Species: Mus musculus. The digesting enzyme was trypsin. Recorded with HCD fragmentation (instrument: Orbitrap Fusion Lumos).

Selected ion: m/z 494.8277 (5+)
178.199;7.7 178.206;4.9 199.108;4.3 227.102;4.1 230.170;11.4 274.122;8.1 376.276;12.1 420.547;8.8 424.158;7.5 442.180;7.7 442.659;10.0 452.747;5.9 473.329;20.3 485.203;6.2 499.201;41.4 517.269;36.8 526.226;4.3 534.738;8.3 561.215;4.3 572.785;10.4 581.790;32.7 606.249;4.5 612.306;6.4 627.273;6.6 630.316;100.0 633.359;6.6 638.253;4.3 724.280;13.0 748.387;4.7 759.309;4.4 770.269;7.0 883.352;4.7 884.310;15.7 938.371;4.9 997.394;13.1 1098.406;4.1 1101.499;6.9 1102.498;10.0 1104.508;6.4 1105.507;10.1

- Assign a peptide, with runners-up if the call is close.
  IC[Carbamidomethyl]YHHGDNVDPEERDC[Carbamidomethyl]PK[TMT6plex]
Conf.: 99%

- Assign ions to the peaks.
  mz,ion
376.276,y1 +K[TMT6plex]
473.329,y2 +P
633.359,y3 +C[Carbamidomethyl]
748.387,y4 +D
452.747,y5^2+ +R
517.269,y6^2+ +E
581.790,y7^2+ +E
630.316,y8^2+ +P
420.547,y8^3+
274.122,b2 +IC[Carbamidomethyl]
883.352,b7
442.180,b7^2+
997.394,b8 +N
499.201,b8^2+
606.249,b10^2+ +VD
572.785,y7-H2O^2+
199.108,int. PE-CO
227.102,int. PE
424.158,int. HGDN
627.273,int. PEERD
230.170,cleaved tag